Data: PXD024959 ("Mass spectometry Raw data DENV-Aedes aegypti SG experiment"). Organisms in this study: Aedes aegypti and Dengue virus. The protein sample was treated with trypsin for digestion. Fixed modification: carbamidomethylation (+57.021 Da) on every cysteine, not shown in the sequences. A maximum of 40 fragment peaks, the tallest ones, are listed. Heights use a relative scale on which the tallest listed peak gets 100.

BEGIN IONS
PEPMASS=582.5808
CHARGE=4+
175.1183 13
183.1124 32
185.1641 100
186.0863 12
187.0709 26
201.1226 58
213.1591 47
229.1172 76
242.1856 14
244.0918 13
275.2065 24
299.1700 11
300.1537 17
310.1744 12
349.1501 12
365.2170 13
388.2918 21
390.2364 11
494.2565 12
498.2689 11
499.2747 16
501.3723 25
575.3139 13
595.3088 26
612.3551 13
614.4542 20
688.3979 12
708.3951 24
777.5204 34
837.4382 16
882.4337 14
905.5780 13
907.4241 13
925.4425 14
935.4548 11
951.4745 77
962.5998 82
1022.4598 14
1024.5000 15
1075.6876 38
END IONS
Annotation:
275.2065	y2 +KK
388.2918	y3 +L
501.3723	y4 +L
614.4542	y5 +L
777.5204	y6 +Y
905.5780	y7 +Q
962.5998	y8 +G
1075.6876	y9 +L
229.1172	b2 +LD
300.1537	b3 +A
201.1226	a2
299.1700	internal LGQ
349.1501	internal GQY
390.2364	internal YLL
Best hit: LDAAGFDKAYTVLGQYLLLKK [0.99]
Modifications: none
Intensity explained: 43%
Bonds covered: 10 of 20